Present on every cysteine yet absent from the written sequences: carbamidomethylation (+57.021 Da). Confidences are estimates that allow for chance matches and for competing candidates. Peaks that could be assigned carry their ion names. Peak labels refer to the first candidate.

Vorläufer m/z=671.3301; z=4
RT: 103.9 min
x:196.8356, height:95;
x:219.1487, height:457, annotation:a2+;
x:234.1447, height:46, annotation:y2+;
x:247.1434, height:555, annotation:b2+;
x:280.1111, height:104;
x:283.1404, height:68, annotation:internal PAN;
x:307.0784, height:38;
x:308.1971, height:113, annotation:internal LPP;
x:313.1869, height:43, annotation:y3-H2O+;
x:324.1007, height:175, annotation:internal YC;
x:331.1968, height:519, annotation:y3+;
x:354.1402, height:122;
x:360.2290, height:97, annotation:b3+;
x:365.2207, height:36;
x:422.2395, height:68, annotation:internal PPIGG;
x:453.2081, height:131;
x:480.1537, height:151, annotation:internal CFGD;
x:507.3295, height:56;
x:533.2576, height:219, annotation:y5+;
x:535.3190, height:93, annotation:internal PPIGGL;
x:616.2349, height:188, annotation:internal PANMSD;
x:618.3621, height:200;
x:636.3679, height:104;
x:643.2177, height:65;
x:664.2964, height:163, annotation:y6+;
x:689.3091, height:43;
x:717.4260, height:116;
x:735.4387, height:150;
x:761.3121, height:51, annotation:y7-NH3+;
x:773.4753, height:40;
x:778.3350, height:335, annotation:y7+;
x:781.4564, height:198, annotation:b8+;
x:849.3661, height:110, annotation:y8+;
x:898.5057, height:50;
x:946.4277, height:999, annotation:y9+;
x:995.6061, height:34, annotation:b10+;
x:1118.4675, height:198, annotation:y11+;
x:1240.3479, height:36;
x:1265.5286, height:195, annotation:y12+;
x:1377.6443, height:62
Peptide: VFLPPIGGLTVYCFGDPANMSDPSK
Chance of being right: 0.99
Modified residues: only the fixed ones
Formula: C122H184N28O36S2
Explained intensity: 78%
Backbone bonds with an ion: 13 of 24
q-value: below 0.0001
Source protein: GTP cyclohydrolase II (SMACR_07018, A0A8S8ZCW7)
Residues: 303-327
Observed mass: 2681.291 Da
Residues whose order the peaks leave open: V1-F2, P4-G8, L9-T10, V11-C13, G15-D16, S21-D22, S24-K25

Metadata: The origin of the sample is Sordaria macrospora. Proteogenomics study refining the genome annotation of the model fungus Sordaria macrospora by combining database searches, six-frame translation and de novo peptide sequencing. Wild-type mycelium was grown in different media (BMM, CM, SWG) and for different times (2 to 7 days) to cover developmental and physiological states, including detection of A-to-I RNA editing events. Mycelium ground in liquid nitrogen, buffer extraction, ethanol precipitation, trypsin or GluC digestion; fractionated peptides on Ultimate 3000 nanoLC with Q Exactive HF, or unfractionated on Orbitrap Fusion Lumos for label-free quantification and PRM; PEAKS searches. Experimental condition: strain: R19027 (wild type); genotype: wild type; genome: PRJNA391581; material: mycelium; time: 7 days; medium: BMM liquid medium; method: trypsin digestion, pH 8. Digestion protease: trypsin.